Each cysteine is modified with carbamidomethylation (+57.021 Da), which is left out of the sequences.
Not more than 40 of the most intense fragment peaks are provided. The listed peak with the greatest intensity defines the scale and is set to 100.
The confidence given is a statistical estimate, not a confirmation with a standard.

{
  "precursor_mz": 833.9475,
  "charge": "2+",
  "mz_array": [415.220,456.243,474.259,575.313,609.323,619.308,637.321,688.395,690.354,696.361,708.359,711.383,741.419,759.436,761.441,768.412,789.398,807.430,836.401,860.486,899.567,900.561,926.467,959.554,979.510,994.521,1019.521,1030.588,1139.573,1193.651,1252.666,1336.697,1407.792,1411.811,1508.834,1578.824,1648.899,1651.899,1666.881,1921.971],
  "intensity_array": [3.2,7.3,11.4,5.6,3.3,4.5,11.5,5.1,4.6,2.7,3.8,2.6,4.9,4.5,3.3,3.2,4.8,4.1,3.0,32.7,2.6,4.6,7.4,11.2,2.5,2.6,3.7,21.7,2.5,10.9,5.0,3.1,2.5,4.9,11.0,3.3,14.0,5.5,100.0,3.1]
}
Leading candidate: AK(+86.04)ELNVMFIETSAK
Confidence: doubtful
Observed mass: 1665.880 Da
Interpreted peaks: 415.220: b3, 741.419: b6, 926.467: y8, 1019.521: b8, 1139.573: y10, 1252.666: y11, 1578.824: y13-NH3, 1666.881: precursor

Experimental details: The sample is from Mus musculus. The sample: material: kidney. Peptides were generated by digestion with trypsin. The mass spectrometer was timsTOF Pro. Fragments with a clear isotope pattern were recalculated as singly charged ions.